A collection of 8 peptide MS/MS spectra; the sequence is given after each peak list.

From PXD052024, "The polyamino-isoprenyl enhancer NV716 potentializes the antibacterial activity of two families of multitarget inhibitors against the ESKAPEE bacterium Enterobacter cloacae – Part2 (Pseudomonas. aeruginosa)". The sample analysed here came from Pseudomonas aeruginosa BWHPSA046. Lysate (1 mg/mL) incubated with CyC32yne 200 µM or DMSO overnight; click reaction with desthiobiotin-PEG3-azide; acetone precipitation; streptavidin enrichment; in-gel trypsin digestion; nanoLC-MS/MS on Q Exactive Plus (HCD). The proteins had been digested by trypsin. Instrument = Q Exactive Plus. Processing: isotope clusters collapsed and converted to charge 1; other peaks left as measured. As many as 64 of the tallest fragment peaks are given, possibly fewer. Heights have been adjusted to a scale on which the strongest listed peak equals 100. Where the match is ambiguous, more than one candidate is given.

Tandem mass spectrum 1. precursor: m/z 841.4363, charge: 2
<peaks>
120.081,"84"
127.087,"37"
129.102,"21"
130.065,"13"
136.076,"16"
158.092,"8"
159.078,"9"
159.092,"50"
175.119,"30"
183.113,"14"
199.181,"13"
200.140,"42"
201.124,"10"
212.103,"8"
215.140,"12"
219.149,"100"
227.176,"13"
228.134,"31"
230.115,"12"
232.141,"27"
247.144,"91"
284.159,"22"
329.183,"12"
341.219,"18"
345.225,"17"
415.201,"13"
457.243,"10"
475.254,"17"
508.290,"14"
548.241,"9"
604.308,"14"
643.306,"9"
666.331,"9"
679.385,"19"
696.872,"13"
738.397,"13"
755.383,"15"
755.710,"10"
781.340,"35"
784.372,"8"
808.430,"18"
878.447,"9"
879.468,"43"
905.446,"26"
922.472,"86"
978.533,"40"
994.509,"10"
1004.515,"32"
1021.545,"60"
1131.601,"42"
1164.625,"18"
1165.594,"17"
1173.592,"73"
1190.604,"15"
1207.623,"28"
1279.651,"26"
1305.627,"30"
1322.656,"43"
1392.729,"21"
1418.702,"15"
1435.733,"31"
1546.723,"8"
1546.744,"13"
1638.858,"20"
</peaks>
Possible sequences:
#1 FVLDWVNEK(carb)YLGR, probability 0.90
Fragment annotation:
<peaks>
120.081,"84" "imm. F"
127.087,"37" "none"
129.102,"21" "none"
130.065,"13" "none"
136.076,"16" "imm. Y"
158.092,"8" "y1-NH3"
159.078,"9" "none"
159.092,"50" "imm. W"
175.119,"30" "y1"
183.113,"14" "none"
199.181,"13" "none"
200.140,"42" "none"
201.124,"10" "none"
212.103,"8" "none"
215.140,"12" "none"
219.149,"100" "a2"
227.176,"13" "none"
228.134,"31" "none"
230.115,"12" "none"
232.141,"27" "y2"
247.144,"91" "b2"
284.159,"22" "none"
329.183,"12" "none"
341.219,"18" "none"
345.225,"17" "y3"
415.201,"13" "internal LDW"
457.243,"10" "b4-H2O"
475.254,"17" "b4"
508.290,"14" "y4"
548.241,"9" "none"
604.308,"14" "y9++"
643.306,"9" "none"
666.331,"9" "none"
679.385,"19" "y5"
696.872,"13" "none"
738.397,"13" "none"
755.383,"15" "none"
755.710,"10" "none"
781.340,"35" "none"
784.372,"8" "none"
808.430,"18" "y6"
878.447,"9" "none"
879.468,"43" "none"
905.446,"26" "y7-NH3"
922.472,"86" "y7"
978.533,"40" "none"
994.509,"10" "none"
1004.515,"32" "y8-NH3"
1021.545,"60" "y8"
1131.601,"42" "none"
1164.625,"18" "none"
1165.594,"17" "none"
1173.592,"73" "none"
1190.604,"15" "y9-NH3"
1207.623,"28" "y9"
1279.651,"26" "none"
1305.627,"30" "y10-NH3"
1322.656,"43" "y10"
1392.729,"21" "none"
1418.702,"15" "y11-NH3"
1435.733,"31" "y11"
1546.723,"8" "none"
1546.744,"13" "none"
1638.858,"20" "none"
</peaks>

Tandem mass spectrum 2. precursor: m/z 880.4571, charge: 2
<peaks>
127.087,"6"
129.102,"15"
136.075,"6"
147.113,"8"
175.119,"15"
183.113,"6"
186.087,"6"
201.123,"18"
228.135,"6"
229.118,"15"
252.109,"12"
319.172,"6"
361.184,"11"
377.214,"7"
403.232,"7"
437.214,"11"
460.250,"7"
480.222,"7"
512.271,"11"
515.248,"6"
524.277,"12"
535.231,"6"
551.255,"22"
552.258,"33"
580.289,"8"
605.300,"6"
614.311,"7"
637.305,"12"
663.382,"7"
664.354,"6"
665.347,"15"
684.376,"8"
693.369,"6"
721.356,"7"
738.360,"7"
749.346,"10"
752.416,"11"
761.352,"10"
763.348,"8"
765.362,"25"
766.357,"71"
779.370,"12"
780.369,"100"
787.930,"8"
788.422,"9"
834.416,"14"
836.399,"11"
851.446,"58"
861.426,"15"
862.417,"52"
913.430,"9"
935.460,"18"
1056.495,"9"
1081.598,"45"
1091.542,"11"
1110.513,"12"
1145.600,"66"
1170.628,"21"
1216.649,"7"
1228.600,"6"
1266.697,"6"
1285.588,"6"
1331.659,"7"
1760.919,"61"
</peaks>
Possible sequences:
#1 VELSNAPLM(ox)QLSVADR selected as M+1, probability 0.99
Fragment annotation:
<peaks>
127.087,"6" "none"
129.102,"15" "none"
136.075,"6" "none"
147.113,"8" "none"
175.119,"15" "y1"
183.113,"6" "none"
186.087,"6" "none"
201.123,"18" "a2"
228.135,"6" "none"
229.118,"15" "b2"
252.109,"12" "none"
319.172,"6" "none"
361.184,"11" "y3"
377.214,"7" "none"
403.232,"7" "none"
437.214,"11" "none"
460.250,"7" "y4"
480.222,"7" "none"
512.271,"11" "none"
515.248,"6" "none"
524.277,"12" "none"
535.231,"6" "none"
551.255,"22" "none"
552.258,"33" "none"
580.289,"8" "none"
605.300,"6" "none"
614.311,"7" "b6"
637.305,"12" "none"
663.382,"7" "none"
664.354,"6" "none"
665.347,"15" "none"
684.376,"8" "none"
693.369,"6" "none"
721.356,"7" "none"
738.360,"7" "none"
749.346,"10" "none"
752.416,"11" "none"
761.352,"10" "none"
763.348,"8" "none"
765.362,"25" "none"
766.357,"71" "none"
779.370,"12" "none"
780.369,"100" "none"
787.930,"8" "none"
788.422,"9" "y7"
834.416,"14" "none"
836.399,"11" "none"
851.446,"58" "none"
861.426,"15" "none"
862.417,"52" "none"
913.430,"9" "none"
935.460,"18" "y8"
1056.495,"9" "none"
1081.598,"45" "y10-CH4SO"
1091.542,"11" "none"
1110.513,"12" "none"
1145.600,"66" "y10"
1170.628,"21" "none"
1216.649,"7" "y11"
1228.600,"6" "none"
1266.697,"6" "none"
1285.588,"6" "none"
1331.659,"7" "none"
1760.919,"61" "none"
</peaks>

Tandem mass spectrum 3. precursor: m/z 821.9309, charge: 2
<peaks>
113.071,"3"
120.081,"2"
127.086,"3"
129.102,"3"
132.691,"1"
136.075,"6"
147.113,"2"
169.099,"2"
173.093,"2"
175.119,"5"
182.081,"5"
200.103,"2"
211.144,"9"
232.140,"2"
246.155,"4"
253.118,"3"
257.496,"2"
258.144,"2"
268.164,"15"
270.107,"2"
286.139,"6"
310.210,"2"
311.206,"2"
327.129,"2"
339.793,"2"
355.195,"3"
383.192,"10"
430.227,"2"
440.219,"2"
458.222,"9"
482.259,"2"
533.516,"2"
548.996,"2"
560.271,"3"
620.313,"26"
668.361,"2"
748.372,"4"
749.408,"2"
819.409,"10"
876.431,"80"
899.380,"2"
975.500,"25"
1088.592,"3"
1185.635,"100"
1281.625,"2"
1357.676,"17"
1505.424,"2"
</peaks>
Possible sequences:
#1 ATID(cam)PLVGAQPYQGR, probability 0.90
Fragment annotation:
<peaks>
113.071,"3" "none"
120.081,"2" "none"
127.086,"3" "none"
129.102,"3" "none"
132.691,"1" "none"
136.075,"6" "imm. Y"
147.113,"2" "none"
169.099,"2" "none"
173.093,"2" "b2"
175.119,"5" "y1"
182.081,"5" "none"
200.103,"2" "internal AQ"
211.144,"9" "internal PL"
232.140,"2" "y2"
246.155,"4" "none"
253.118,"3" "none"
257.496,"2" "none"
258.144,"2" "internal ID(cam)-CO"
268.164,"15" "b3-H2O"
270.107,"2" "internal D(cam)P"
286.139,"6" "internal ID(cam)"
310.210,"2" "internal PLV"
311.206,"2" "none"
327.129,"2" "none"
339.793,"2" "none"
355.195,"3" "none"
383.192,"10" "internal ID(cam)P"
430.227,"2" "a4"
440.219,"2" "none"
458.222,"9" "b4"
482.259,"2" "internal D(cam)PLV"
533.516,"2" "none"
548.996,"2" "none"
560.271,"3" "none"
620.313,"26" "y5"
668.361,"2" "b6"
748.372,"4" "y6"
749.408,"2" "none"
819.409,"10" "y7"
876.431,"80" "y8"
899.380,"2" "none"
975.500,"25" "y9"
1088.592,"3" "y10"
1185.635,"100" "y11"
1281.625,"2" "none"
1357.676,"17" "y12"
1505.424,"2" "none"
</peaks>

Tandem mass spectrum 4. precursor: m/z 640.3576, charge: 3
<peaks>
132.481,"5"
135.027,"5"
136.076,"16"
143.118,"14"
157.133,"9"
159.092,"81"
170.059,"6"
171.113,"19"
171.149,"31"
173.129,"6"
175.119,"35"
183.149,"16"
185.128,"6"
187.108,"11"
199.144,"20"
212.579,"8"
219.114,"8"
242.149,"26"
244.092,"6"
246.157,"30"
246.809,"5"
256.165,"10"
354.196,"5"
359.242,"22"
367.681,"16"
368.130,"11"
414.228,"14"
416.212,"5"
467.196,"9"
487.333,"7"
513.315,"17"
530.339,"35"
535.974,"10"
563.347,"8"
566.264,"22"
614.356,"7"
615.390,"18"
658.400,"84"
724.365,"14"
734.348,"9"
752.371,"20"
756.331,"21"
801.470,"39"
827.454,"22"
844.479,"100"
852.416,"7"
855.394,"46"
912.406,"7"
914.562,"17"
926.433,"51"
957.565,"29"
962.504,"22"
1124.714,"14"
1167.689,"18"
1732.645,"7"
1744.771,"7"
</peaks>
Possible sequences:
#1 VVGYM(ox)VSPLLWQK(carb)IAR, probability 0.90
Fragment annotation:
<peaks>
132.481,"5" "none"
135.027,"5" "none"
136.076,"16" "imm. Y"
143.118,"14" "none"
157.133,"9" "internal IA-CO"
159.092,"81" "imm. W"
170.059,"6" "none"
171.113,"19" "none"
171.149,"31" "a2"
173.129,"6" "none"
175.119,"35" "y1"
183.149,"16" "none"
185.128,"6" "internal IA"
187.108,"11" "internal VS"
199.144,"20" "b2"
212.579,"8" "none"
219.114,"8" "none"
242.149,"26" "none"
244.092,"6" "none"
246.157,"30" "y2"
246.809,"5" "none"
256.165,"10" "b3"
354.196,"5" "none"
359.242,"22" "y3"
367.681,"16" "none"
368.130,"11" "internal GYM(ox)"
414.228,"14" "y6-NH3++"
416.212,"5" "none"
467.196,"9" "internal VGYM(ox)"
487.333,"7" "none"
513.315,"17" "y4-NH3"
530.339,"35" "y4"
535.974,"10" "none"
563.347,"8" "none"
566.264,"22" "b5"
614.356,"7" "none"
615.390,"18" "none"
658.400,"84" "y5"
724.365,"14" "none"
734.348,"9" "b7-H2O"
752.371,"20" "b7"
756.331,"21" "none"
801.470,"39" "none"
827.454,"22" "y6-NH3"
844.479,"100" "y6"
852.416,"7" "none"
855.394,"46" "none"
912.406,"7" "none"
914.562,"17" "none"
926.433,"51" "none"
957.565,"29" "y7"
962.504,"22" "b9"
1124.714,"14" "none"
1167.689,"18" "y9"
1732.645,"7" "none"
1744.771,"7" "none"
</peaks>

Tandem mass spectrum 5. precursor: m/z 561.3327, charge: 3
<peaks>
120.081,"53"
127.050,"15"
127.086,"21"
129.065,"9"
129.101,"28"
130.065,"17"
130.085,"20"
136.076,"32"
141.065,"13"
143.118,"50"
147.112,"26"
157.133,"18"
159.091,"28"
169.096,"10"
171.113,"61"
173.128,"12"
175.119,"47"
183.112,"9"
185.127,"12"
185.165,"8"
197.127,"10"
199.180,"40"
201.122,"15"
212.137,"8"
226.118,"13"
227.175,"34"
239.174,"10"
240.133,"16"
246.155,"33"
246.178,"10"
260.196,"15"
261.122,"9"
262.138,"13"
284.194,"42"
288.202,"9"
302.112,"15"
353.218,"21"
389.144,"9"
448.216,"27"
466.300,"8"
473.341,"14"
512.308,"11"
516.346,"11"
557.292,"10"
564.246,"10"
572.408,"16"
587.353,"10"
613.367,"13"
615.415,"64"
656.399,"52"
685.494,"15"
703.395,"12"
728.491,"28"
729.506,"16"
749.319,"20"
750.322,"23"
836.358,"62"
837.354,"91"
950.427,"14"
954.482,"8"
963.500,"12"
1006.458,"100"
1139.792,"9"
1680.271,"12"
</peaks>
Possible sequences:
#1 VALLDEQNALVK(carb)VVK, probability 0.90
Fragment annotation:
<peaks>
120.081,"53" "none"
127.050,"15" "none"
127.086,"21" "none"
129.065,"9" "none"
129.101,"28" "y1-H2O"
130.065,"17" "none"
130.085,"20" "y1-NH3"
136.076,"32" "none"
141.065,"13" "none"
143.118,"50" "a2"
147.112,"26" "y1"
157.133,"18" "none"
159.091,"28" "none"
169.096,"10" "none"
171.113,"61" "b2"
173.128,"12" "y3++"
175.119,"47" "none"
183.112,"9" "none"
185.127,"12" "none"
185.165,"8" "none"
197.127,"10" "none"
199.180,"40" "none"
201.122,"15" "none"
212.137,"8" "none"
226.118,"13" "none"
227.175,"34" "none"
239.174,"10" "none"
240.133,"16" "none"
246.155,"33" "none"
246.178,"10" "y2"
260.196,"15" "none"
261.122,"9" "none"
262.138,"13" "none"
284.194,"42" "b3"
288.202,"9" "none"
302.112,"15" "none"
353.218,"21" "none"
389.144,"9" "none"
448.216,"27" "none"
466.300,"8" "none"
473.341,"14" "none"
512.308,"11" "b5"
516.346,"11" "y4"
557.292,"10" "none"
564.246,"10" "none"
572.408,"16" "none"
587.353,"10" "none"
613.367,"13" "none"
615.415,"64" "y5"
656.399,"52" "none"
685.494,"15" "none"
703.395,"12" "none"
728.491,"28" "y6"
729.506,"16" "none"
749.319,"20" "none"
750.322,"23" "none"
836.358,"62" "none"
837.354,"91" "none"
950.427,"14" "none"
954.482,"8" "b9"
963.500,"12" "none"
1006.458,"100" "none"
1139.792,"9" "none"
1680.271,"12" "none"
</peaks>

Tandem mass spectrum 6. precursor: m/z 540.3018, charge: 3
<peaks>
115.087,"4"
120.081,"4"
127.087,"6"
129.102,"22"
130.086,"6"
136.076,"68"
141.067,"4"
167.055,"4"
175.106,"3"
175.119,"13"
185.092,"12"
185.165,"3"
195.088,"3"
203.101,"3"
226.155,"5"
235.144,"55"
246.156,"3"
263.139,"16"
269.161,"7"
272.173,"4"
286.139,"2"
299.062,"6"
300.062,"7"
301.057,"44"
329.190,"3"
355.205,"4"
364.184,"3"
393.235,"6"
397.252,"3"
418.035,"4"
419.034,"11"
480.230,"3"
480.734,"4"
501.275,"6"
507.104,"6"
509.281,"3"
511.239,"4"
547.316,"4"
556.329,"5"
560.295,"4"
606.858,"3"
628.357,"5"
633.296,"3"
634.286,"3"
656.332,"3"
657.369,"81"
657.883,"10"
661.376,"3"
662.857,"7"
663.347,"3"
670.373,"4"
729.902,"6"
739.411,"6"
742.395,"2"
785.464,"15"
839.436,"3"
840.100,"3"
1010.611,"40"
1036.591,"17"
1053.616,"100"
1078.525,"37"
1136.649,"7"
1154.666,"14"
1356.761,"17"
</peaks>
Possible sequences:
#1 VYTTTPK(carb)KPNSALR, probability 0.90
Fragment annotation:
<peaks>
115.087,"4" "none"
120.081,"4" "none"
127.087,"6" "none"
129.102,"22" "none"
130.086,"6" "none"
136.076,"68" "imm. Y"
141.067,"4" "none"
167.055,"4" "none"
175.106,"3" "internal TT-CO"
175.119,"13" "y1"
185.092,"12" "internal TT-H2O"
185.165,"3" "none"
195.088,"3" "none"
203.101,"3" "internal TT"
226.155,"5" "internal KP"
235.144,"55" "a2"
246.156,"3" "none"
263.139,"16" "b2"
269.161,"7" "internal PK(carb)"
272.173,"4" "none"
286.139,"2" "none"
299.062,"6" "none"
300.062,"7" "none"
301.057,"44" "none"
329.190,"3" "y6++"
355.205,"4" "none"
364.184,"3" "b3"
393.235,"6" "y7++"
397.252,"3" "none"
418.035,"4" "none"
419.034,"11" "none"
480.230,"3" "none"
480.734,"4" "none"
501.275,"6" "none"
507.104,"6" "none"
509.281,"3" "none"
511.239,"4" "none"
547.316,"4" "none"
556.329,"5" "none"
560.295,"4" "none"
606.858,"3" "none"
628.357,"5" "y11++"
633.296,"3" "none"
634.286,"3" "none"
656.332,"3" "none"
657.369,"81" "y6"
657.883,"10" "none"
661.376,"3" "none"
662.857,"7" "none"
663.347,"3" "none"
670.373,"4" "y12-NH3++"
729.902,"6" "none"
739.411,"6" "none"
742.395,"2" "none"
785.464,"15" "y7"
839.436,"3" "none"
840.100,"3" "none"
1010.611,"40" "none"
1036.591,"17" "y9-NH3"
1053.616,"100" "y9"
1078.525,"37" "none"
1136.649,"7" "y10-H2O"
1154.666,"14" "y10"
1356.761,"17" "y12"
</peaks>

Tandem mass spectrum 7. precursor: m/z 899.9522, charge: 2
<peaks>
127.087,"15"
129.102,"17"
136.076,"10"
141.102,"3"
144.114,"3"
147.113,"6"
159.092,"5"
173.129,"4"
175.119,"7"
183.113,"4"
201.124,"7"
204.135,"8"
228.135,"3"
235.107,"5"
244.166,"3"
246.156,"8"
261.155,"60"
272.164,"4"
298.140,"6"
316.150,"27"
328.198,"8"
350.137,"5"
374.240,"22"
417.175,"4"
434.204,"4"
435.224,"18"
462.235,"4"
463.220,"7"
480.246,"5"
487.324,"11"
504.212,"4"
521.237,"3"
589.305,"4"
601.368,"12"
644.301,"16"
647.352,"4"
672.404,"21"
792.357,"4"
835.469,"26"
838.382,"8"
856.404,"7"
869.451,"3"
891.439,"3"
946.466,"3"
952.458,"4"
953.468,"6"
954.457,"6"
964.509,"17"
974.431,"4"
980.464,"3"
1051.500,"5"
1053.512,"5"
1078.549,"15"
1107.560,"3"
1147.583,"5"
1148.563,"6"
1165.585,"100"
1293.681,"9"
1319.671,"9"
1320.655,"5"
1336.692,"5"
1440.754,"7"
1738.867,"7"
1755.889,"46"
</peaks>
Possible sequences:
#1 LSDFK(carb)SNEYANLIGGK, probability 0.90
Fragment annotation:
<peaks>
127.087,"15" "none"
129.102,"17" "y1-H2O"
136.076,"10" "imm. Y"
141.102,"3" "none"
144.114,"3" "none"
147.113,"6" "y1"
159.092,"5" "none"
173.129,"4" "a2"
175.119,"7" "none"
183.113,"4" "b2-H2O"
201.124,"7" "b2"
204.135,"8" "y2"
228.135,"3" "internal NL"
235.107,"5" "internal YA"
244.166,"3" "none"
246.156,"8" "none"
261.155,"60" "y3"
272.164,"4" "none"
298.140,"6" "b3-H2O"
316.150,"27" "b3"
328.198,"8" "none"
350.137,"5" "internal SDF"
374.240,"22" "y4"
417.175,"4" "none"
434.204,"4" "internal DFK(carb)"
435.224,"18" "a4"
462.235,"4" "internal YANL"
463.220,"7" "b4"
480.246,"5" "none"
487.324,"11" "y5"
504.212,"4" "none"
521.237,"3" "internal SDFK(carb)"
589.305,"4" "none"
601.368,"12" "y6"
644.301,"16" "none"
647.352,"4" "none"
672.404,"21" "y7"
792.357,"4" "none"
835.469,"26" "y8"
838.382,"8" "none"
856.404,"7" "none"
869.451,"3" "none"
891.439,"3" "precursor-NH3++"
946.466,"3" "none"
952.458,"4" "none"
953.468,"6" "none"
954.457,"6" "none"
964.509,"17" "y9"
974.431,"4" "none"
980.464,"3" "none"
1051.500,"5" "none"
1053.512,"5" "none"
1078.549,"15" "y10"
1107.560,"3" "none"
1147.583,"5" "y11-H2O"
1148.563,"6" "y11-NH3"
1165.585,"100" "y11"
1293.681,"9" "none"
1319.671,"9" "y12-NH3"
1320.655,"5" "none"
1336.692,"5" "y12"
1440.754,"7" "none"
1738.867,"7" "none"
1755.889,"46" "none"
</peaks>

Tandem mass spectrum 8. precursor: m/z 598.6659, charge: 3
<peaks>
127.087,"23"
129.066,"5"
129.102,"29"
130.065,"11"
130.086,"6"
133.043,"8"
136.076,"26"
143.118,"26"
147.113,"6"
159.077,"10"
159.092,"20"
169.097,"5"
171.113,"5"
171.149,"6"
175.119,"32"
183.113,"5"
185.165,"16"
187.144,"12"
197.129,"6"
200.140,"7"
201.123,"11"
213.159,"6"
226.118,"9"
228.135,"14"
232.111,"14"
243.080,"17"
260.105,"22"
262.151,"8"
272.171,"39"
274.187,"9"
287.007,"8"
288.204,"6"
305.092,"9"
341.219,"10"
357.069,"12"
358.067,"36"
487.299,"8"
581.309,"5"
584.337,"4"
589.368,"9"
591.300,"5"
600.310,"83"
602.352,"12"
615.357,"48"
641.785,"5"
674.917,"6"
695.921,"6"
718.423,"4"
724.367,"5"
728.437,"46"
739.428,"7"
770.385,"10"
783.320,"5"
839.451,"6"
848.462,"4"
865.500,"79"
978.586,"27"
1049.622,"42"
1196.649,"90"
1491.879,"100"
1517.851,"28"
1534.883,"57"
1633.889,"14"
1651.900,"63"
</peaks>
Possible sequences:
#1 VC(cam)GSGLK(carb)ALHLGAQAIR, probability 0.85
Fragment annotation:
<peaks>
127.087,"23" "none"
129.066,"5" "none"
129.102,"29" "none"
130.065,"11" "none"
130.086,"6" "none"
133.043,"8" "imm. C(cam)"
136.076,"26" "none"
143.118,"26" "none"
147.113,"6" "none"
159.077,"10" "none"
159.092,"20" "none"
169.097,"5" "none"
171.113,"5" "none"
171.149,"6" "none"
175.119,"32" "y1"
183.113,"5" "none"
185.165,"16" "none"
187.144,"12" "none"
197.129,"6" "none"
200.140,"7" "none"
201.123,"11" "none"
213.159,"6" "none"
226.118,"9" "none"
228.135,"14" "none"
232.111,"14" "a2"
243.080,"17" "none"
260.105,"22" "b2"
262.151,"8" "none"
272.171,"39" "none"
274.187,"9" "none"
287.007,"8" "none"
288.204,"6" "y2"
305.092,"9" "internal C(cam)GS"
341.219,"10" "none"
357.069,"12" "none"
358.067,"36" "none"
487.299,"8" "y4"
581.309,"5" "b11-H2O++"
584.337,"4" "none"
589.368,"9" "none"
591.300,"5" "none"
600.310,"83" "none"
602.352,"12" "y11-NH3++"
615.357,"48" "y6"
641.785,"5" "none"
674.917,"6" "none"
695.921,"6" "y13++"
718.423,"4" "none"
724.367,"5" "none"
728.437,"46" "y7"
739.428,"7" "y14++"
770.385,"10" "none"
783.320,"5" "none"
839.451,"6" "y16-NH3++"
848.462,"4" "none"
865.500,"79" "y8"
978.586,"27" "y9"
1049.622,"42" "y10"
1196.649,"90" "none"
1491.879,"100" "none"
1517.851,"28" "y15-NH3"
1534.883,"57" "y15"
1633.889,"14" "none"
1651.900,"63" "none"
</peaks>